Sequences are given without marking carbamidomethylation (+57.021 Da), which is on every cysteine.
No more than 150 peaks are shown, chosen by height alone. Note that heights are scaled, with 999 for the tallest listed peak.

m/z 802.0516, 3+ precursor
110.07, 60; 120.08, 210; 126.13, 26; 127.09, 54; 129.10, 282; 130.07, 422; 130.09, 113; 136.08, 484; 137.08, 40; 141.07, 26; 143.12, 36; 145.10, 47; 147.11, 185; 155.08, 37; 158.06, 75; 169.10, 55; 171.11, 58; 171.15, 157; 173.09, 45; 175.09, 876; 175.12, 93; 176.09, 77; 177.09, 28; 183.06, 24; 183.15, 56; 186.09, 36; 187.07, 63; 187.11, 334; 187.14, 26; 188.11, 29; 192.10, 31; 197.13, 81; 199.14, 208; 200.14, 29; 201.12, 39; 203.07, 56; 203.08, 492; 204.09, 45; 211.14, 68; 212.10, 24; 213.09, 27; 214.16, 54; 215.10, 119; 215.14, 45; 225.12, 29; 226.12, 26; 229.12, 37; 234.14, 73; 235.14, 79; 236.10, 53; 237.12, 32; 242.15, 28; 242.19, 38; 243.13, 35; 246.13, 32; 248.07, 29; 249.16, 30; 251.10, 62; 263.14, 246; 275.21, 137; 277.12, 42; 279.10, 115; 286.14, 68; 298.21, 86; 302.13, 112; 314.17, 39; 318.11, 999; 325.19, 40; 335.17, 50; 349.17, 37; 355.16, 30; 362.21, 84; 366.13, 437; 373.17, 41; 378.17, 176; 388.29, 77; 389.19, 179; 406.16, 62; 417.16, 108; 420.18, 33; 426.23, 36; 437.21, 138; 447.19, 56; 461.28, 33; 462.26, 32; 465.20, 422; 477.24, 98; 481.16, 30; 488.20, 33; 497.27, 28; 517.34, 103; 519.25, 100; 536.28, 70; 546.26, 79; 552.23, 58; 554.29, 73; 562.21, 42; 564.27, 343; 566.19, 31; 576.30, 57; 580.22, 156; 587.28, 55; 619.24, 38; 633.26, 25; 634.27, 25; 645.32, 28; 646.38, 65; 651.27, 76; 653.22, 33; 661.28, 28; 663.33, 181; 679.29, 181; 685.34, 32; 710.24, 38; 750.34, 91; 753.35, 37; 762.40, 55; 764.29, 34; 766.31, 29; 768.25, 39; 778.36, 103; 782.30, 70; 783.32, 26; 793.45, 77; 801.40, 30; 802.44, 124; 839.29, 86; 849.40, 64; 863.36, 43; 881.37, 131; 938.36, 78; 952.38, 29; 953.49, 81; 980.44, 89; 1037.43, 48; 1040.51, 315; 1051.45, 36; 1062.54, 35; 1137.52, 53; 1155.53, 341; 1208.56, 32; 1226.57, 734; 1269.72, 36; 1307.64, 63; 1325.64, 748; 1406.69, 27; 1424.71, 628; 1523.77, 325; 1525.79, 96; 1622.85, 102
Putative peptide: MADVSDYVVVVADSCFEEIKK [confident]
Calculated mass: 2403.1338 Da; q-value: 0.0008; Protein: SFRICE_007334 (SFRICE_007334, A0A2H1VE41); Protein's organism: Spodoptera frugiperda; Neutral mass: 2403.133 Da; Order taken from the database: M1-A2, V4-D6
Identified fragments:
147.11,y1
275.21,y2
388.29,y3
517.34,y4
646.38,y5
793.45,y6
953.49,y7
477.24,y7²⁺
1040.51,y8
1155.53,y9
1226.57,y10
1325.64,y11
663.33,y11²⁺
1424.71,y12
1523.77,y13
762.40,y13²⁺
1622.85,y14
203.08,b2
318.11,b3
619.24,b6
782.30,b7
881.37,b8
980.44,b9
129.10,y1-H2O
130.09,y1-NH3
1137.52,y9-H2O
1208.56,y10-H2O
1307.64,y11-H2O
1406.69,y12-H2O
764.29,b7-H2O
863.36,b8-H2O
175.09,a2
143.12,VA-CO internal
169.10,VS-H2O internal
171.11,VA internal
171.15,VV-CO internal
187.07,AD internal
187.11,VS internal
199.14,VV internal
203.07,SD internal
215.10,DV internal
215.14,EI-CO internal
225.12,EI-H2O internal
235.14,YV-CO internal
242.19,IK internal
243.13,EI internal
248.07,SC internal
251.10,DY-CO internal
263.14,YV internal
277.12,FE internal
279.10,DY internal
286.14,ADV internal
298.21,VVV internal
302.13,DVS internal
362.21,YVV internal
366.13,SDY internal
373.17,ADVS internal
378.17,DYV internal
406.16,FEE internal
417.16,DVSD internal
461.28,YVVV internal
465.20,VSDY internal
519.25,FEEI internal
566.19,CFEE internal
120.08,F immonium
136.08,Y immonium
137.08,Y immonium+i
176.09,a2+i
188.11,VS internal+i
204.09,b2+i

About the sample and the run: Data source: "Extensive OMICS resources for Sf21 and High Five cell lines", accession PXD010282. The study's record names Spodoptera frugiperda and Trichoplusia ni. Sample details: strain: Sf21; material: cells; extract: tryptic peptides, high pH reversed-phase prefractionated; method: MaxQuant Andromeda peak list, HCD FTMS. For digestion, trypsin was used. Multiply charged fragments may be listed at their singly charged m/z, since the data were charge-deconvoluted.